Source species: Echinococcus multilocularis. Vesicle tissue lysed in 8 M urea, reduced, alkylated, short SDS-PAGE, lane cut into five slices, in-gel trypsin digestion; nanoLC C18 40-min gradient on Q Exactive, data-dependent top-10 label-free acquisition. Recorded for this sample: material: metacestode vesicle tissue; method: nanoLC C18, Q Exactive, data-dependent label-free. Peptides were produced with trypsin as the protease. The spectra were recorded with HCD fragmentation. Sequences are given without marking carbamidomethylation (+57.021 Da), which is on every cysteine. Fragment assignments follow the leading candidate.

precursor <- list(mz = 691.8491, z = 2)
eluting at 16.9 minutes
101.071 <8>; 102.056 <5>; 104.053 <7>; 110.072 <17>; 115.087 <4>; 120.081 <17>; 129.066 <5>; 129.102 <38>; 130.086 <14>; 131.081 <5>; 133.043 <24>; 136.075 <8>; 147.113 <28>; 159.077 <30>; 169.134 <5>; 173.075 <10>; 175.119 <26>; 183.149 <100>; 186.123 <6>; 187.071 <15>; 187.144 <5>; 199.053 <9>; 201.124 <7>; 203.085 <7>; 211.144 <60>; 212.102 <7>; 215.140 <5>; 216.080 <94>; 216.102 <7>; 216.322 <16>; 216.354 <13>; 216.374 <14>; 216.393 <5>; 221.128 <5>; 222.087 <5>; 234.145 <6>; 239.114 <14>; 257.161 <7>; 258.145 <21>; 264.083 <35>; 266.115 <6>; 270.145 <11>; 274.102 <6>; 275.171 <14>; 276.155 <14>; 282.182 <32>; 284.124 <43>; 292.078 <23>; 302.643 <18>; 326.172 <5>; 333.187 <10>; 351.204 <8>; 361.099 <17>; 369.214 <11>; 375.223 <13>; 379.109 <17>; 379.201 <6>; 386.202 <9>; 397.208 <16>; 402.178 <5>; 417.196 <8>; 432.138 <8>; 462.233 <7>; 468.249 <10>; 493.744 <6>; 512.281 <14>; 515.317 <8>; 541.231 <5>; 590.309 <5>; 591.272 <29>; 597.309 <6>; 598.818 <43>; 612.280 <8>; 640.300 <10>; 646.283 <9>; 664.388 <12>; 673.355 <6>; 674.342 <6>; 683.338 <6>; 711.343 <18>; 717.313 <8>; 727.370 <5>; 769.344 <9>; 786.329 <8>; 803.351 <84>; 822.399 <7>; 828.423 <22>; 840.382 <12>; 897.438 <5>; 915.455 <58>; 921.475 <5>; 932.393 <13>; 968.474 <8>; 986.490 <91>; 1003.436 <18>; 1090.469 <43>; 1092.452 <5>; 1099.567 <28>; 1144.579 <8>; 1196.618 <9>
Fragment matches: y1 +K 147.113, y2 +E 276.155, y3 +V 375.223, y4 +H 512.281, y6 +QS 727.370, y7 +T 828.423, y8 +S 915.455, y9 +A 986.490, y9++ 493.744, y10 +L 1099.567, y11 +P 1196.618, y11++ 598.818, b2 +DA 187.071, b3 +P 284.124, b4 +L 397.208, b5 +A 468.249, y1-H2O 129.102, y1-NH3 130.086, y2-H2O 258.145, y8-H2O 897.438, y9-H2O 968.474, y11-NH3++ 590.309, b3-H2O 266.115, b4-H2O 379.201, a2 159.077, a4 369.214, p-NH3++ 683.338, internal-APL 282.182, immonium Q 101.071, immonium E 102.056, immonium H 110.072
Candidate peptides:
1. DAPLASTQSHVEK, confident
Modifications: none
Chemical formula: C58H95N17O22
Theoretical neutral mass: 1381.6838 Da
Bond coverage: 10 of 12
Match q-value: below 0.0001
Source protein: Vacuolar protein sorting associated protein (EmuJ_000471800, A0A068Y5C9)
Protein's organism: Echinococcus multilocularis
Observed mass: 1381.684 Da
Looks chimeric with: CMSAEPDEESAR [z=2] - y1 175.119, b2 292.078, y3 333.187, b3 379.109, y4 462.233, y5 591.272, y7 803.351, y8 932.393, y9 1003.436, y10 1090.469